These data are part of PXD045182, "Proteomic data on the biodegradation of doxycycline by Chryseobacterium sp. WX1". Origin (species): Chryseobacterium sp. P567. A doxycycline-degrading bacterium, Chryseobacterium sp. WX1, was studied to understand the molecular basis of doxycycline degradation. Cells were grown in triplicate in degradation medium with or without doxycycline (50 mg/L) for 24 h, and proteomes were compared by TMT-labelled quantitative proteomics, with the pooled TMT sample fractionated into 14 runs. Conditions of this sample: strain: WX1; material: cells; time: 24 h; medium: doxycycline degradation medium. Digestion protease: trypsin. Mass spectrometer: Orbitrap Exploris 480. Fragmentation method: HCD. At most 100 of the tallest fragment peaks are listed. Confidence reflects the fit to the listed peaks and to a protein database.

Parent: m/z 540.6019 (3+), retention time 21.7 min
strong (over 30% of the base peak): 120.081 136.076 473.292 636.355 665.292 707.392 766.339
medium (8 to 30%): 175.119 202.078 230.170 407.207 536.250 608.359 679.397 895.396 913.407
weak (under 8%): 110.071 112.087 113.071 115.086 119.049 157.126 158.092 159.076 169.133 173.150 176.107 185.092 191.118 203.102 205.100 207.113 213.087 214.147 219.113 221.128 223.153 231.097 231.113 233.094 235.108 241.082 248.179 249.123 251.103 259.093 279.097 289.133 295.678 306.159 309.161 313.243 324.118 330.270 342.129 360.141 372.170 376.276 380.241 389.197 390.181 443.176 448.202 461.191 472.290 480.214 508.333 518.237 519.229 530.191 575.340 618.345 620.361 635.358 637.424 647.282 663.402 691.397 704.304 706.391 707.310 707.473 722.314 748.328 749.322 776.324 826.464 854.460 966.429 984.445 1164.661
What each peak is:
| m/z | ion |
|---|---|
| 175.12 | y1 +R |
| 306.16 | y2 +M |
| 407.21 | y3 +T |
| 536.25 | y4 +E |
| 665.29 | y5 +E |
| 766.34 | y6 +T |
| 913.41 | y7 +F |
| 984.45 | y8 +A |
| 473.29 | b2 +K(tmt)D |
| 636.36 | b3 +Y |
| 707.39 | b4 +A |
| 854.46 | b5 +F |
| 158.09 | y1-NH3 |
| 289.13 | y2-NH3 |
| 389.20 | y3-H2O |
| 390.18 | y3-NH3 |
| 518.24 | y4-H2O |
| 647.28 | y5-H2O |
| 748.33 | y6-H2O |
| 895.40 | y7-H2O |
| 448.20 | y7-H2O++ |
| 966.43 | y8-H2O |
| 618.35 | b3-H2O |
| 330.27 | a1 |
| 608.36 | a3 |
| 679.40 | a4 |
| 826.46 | a5 |
| 191.12 | AF-CO internal |
| 203.10 | TE-CO internal |
| 205.10 | TM-CO internal |
| 207.11 | YA-CO internal |
| 213.09 | TE-H2O internal |
| 219.11 | AF internal |
| 221.13 | FT-CO internal |
| 231.10 | TE internal |
| 231.11 | FT-H2O internal |
| 233.09 | TM internal |
| 235.11 | YA internal |
| 241.08 | EE-H2O internal |
| 249.12 | FT internal |
| 251.10 | DY-CO internal |
| 259.09 | EE internal |
| 279.10 | DY internal |
| 342.13 | TEE-H2O internal |
| 360.14 | TEE internal |
| 112.09 | imm(R-NH3) |
| 120.08 | imm(F) |
| 136.08 | imm(Y) |
| 230.17 | cleaved tag |
Best hit: K(tmt)DYAFTEETMR (prob. 98%)
Molecular formula: C68[13C]4H111N16[15N]O23S | Calculated mass: 1618.7864 Da | Share of listed intensity explained: 87% | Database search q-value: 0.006 | Order not fixed by the main ion series: K1-D2